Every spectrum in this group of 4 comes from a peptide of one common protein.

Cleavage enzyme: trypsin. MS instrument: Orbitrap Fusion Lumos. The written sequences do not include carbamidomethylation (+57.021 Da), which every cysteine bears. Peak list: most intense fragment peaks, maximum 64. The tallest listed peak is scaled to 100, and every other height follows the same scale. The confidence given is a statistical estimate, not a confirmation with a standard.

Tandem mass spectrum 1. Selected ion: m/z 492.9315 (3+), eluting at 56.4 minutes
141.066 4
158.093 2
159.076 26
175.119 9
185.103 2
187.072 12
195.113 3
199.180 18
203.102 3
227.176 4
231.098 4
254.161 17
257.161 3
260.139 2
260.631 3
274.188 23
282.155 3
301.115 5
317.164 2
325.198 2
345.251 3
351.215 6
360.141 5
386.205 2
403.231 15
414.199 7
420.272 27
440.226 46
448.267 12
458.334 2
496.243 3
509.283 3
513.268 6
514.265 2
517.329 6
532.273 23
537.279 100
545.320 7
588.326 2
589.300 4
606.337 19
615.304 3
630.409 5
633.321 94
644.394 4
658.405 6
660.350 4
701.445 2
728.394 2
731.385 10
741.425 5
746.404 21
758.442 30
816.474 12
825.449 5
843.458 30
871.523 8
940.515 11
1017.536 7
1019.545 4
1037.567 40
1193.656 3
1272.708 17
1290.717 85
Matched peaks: 175.12 (y1), 274.19 (y2), 403.23 (y3), 532.27 (y4), 633.32 (y5), 317.16 (y5(2+)), 746.40 (y6), 843.46 (y7), 940.52 (y8), 1037.57 (y9), 1193.66 (y10), 1290.72 (y11), 187.07 (b2), 440.23 (b4), 537.28 (b5), 731.39 (b7), 158.09 (y1-17), 257.16 (y2-17), 386.21 (y3-17), 514.27 (y4-18), 728.39 (y6-18), 825.45 (y7-18), 1019.55 (y9-18), 588.33 (y10-18(2+)), 1272.71 (y11-18), 260.14 (b5-18(2+)), 260.63 (b5-17(2+)), 159.08 (a2), 509.28 (a5), 195.11 (int. PP), 203.10 (int. TE-28), 231.10 (int. TE), 254.16 (int. PR), 325.20 (int. APR), 351.22 (int. PRP), 360.14 (int. TEE), 448.27 (int. PRPP), 545.32 (int. PRPPP), 658.41 (int. PRPPPI)
Match: DAPRPPPITEEVR [0.99]

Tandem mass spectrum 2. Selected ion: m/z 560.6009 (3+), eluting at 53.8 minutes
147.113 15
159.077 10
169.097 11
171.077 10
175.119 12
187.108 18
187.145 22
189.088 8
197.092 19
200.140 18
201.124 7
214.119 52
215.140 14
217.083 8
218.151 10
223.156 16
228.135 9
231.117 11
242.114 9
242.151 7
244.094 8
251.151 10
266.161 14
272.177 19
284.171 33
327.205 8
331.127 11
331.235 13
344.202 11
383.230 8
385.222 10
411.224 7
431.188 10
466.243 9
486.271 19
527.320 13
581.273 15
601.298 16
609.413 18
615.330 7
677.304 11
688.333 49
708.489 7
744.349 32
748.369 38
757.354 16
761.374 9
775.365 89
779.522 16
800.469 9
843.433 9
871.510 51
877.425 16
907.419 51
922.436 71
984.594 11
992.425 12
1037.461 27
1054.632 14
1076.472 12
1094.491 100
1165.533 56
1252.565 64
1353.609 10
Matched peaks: 147.11 (y1), 284.17 (y2), 385.22 (y3), 486.27 (y4), 601.30 (y5), 688.33 (y6), 775.37 (y7), 922.44 (y8), 1037.46 (y9), 1094.49 (y10), 1165.53 (y11), 1252.57 (y12), 1353.61 (y13), 677.30 (y13(2+)), 214.12 (b2), 327.21 (b3), 266.16 (y2-18), 757.35 (y7-18), 1076.47 (y10-18), 197.09 (b2-17), 411.22 (b4-17), 159.08 (int. SA), 171.08 (int. TS-18), 187.15 (int. LT-28), 189.09 (int. TS), 200.14 (int. NL-28), 215.14 (int. LT), 217.08 (int. DT), 228.14 (int. NL), 244.09 (int. AGD), 331.13 (int. SAGD)
Match: VNLTSAGDFSSDTTHK [0.99]

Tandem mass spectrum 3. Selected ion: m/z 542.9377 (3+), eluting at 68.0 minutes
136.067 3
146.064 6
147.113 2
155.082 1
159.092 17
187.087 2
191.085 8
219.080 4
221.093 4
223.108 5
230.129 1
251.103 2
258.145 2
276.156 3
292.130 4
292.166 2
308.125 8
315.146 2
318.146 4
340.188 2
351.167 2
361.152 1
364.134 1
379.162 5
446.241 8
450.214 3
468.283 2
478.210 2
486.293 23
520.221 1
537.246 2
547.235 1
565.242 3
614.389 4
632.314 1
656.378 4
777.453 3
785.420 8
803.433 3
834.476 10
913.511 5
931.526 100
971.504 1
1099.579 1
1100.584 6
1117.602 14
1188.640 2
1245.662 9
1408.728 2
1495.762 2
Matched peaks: 147.11 (y1), 276.16 (y2), 486.29 (y4), 614.39 (y5), 777.45 (y6), 834.48 (y7), 931.53 (y8), 1117.60 (y9), 1188.64 (y10), 1245.66 (y11), 1408.73 (y12), 1495.76 (y13), 219.08 (b2), 258.15 (y2-18), 468.28 (y4-18), 913.51 (y8-18), 1100.58 (y9-17), 364.13 (b3-18), 191.09 (a2), 155.08 (int. PG), 221.09 (int. YG), 223.11 (int. SY-28), 251.10 (int. SY), 292.13 (int. YGA), 292.17 (int. YK), 308.13 (int. SYG), 315.15 (int. GAW), 318.15 (int. PGY), 340.19 (int. PIE), 379.16 (int. SYGA), 446.24 (int. PGYK), 478.21 (int. YGAW), 656.38 (int. PGYKPI), 159.09 (immonium W)
Match: MSYGAWPGYKPIEK [0.99]

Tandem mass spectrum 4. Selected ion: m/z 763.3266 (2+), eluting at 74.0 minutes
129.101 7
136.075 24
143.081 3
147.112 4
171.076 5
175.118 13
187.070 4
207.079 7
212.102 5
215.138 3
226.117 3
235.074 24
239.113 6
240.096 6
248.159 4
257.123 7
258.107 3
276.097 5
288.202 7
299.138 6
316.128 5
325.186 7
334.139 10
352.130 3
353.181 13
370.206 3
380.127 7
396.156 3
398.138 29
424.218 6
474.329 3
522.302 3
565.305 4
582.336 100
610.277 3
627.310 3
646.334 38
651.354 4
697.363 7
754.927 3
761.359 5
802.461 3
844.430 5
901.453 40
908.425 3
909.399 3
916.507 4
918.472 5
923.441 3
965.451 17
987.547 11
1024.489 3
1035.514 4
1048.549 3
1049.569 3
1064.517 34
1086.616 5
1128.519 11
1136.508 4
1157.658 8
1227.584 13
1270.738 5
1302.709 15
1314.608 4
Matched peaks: 175.12 (y1), 646.33 (y5), 761.36 (y6), 908.43 (y7), 965.45 (y8), 1128.52 (y9), 235.07 (b2), 398.14 (b3), 582.34 (y5-64), 697.36 (y6-64), 844.43 (y7-64), 901.45 (y8-64), 1064.52 (y9-64), 1227.58 (y10-64), 1314.61 (y11-64), 171.08 (b2-64), 334.14 (b3-64), 380.13 (b3-18), 207.08 (a2), 325.19 (int. PNL), 136.08 (immonium Y)
Match: M[Oxidation]SYYGFDPNLM[Oxidation]R [0.98]

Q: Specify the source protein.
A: Protein FAM154B (g.17427, A0A1B6FNK7, Cuerna arida).

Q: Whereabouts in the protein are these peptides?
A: MSYYGFDPNLMR (61-72), VNLTSAGDFSSDTTHK (83-98), MSYGAWPGYKPIEK (99-112), DAPRPPPITEEVR (292-304).

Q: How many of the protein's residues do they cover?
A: Covered residues: 55/318 (17%).